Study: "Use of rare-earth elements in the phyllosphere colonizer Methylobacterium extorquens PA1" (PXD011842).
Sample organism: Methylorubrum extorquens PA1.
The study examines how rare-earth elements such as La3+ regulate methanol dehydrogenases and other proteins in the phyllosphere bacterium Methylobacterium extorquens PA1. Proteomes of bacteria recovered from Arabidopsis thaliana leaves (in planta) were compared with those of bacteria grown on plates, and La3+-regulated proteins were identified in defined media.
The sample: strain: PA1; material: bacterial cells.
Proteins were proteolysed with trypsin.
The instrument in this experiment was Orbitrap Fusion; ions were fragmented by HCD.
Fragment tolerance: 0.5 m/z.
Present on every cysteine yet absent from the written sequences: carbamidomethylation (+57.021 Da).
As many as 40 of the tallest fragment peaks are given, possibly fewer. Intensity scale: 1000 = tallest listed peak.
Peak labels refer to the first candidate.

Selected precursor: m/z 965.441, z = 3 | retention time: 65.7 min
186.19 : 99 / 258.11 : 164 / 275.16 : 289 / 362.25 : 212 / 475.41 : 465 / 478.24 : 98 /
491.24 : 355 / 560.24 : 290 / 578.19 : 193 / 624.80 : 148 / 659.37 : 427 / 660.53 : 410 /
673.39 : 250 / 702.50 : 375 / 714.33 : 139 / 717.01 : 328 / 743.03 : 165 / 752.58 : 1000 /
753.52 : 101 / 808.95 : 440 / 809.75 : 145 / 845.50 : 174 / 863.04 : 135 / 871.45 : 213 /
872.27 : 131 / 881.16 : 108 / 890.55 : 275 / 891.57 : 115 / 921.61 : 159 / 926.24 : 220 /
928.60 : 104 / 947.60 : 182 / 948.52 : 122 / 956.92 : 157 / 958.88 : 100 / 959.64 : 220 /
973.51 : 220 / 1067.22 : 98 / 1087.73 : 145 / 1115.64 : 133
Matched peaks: y6 (659.37); y8 +GE (845.50); y10 +GA (973.51); y12 +AA (1115.64); b12++ (624.80); b14++ +AL (717.01); b15++ +A (752.58); b16++ +L (808.95); b17++ +Y (890.55); b18++ +A (926.24); p-H2O+++ (959.64)
Rank 1: GAVEHMNADHADALALYAAGAGEPGSGWR
Confidence: 0.90
Chemical formula: C124H184N38O41S
Calculated monoisotopic mass: 2893.3202 Da
Precursor neutral mass: 2893.301 Da